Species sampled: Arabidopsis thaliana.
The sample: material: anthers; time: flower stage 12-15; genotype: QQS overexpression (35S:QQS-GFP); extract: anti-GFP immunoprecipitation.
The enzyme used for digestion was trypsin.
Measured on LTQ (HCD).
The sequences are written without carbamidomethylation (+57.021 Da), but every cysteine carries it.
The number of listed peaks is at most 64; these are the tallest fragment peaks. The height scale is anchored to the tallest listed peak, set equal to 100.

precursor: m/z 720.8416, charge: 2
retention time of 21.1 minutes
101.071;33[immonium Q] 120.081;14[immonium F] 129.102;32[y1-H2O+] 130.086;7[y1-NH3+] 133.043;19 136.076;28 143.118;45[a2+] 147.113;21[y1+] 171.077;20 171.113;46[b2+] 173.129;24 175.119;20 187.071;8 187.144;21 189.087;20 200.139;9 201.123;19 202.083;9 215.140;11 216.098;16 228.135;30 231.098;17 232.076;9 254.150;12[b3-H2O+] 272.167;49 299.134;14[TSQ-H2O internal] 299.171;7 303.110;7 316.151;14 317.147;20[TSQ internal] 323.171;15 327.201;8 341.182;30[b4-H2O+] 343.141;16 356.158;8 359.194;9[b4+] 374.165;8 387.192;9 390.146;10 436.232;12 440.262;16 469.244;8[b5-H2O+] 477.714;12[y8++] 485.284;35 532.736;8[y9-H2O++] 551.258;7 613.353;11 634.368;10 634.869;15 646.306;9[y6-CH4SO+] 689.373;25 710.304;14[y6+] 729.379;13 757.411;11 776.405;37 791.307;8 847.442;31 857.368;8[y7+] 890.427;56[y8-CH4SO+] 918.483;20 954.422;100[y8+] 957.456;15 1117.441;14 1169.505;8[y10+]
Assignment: GITSQPFGM(+15.99)ETEK
Reliability: 99%
Molecular formula: C61H97N15O23S
Bond coverage: 7 of 12
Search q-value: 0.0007
Observed mass: 1439.669 Da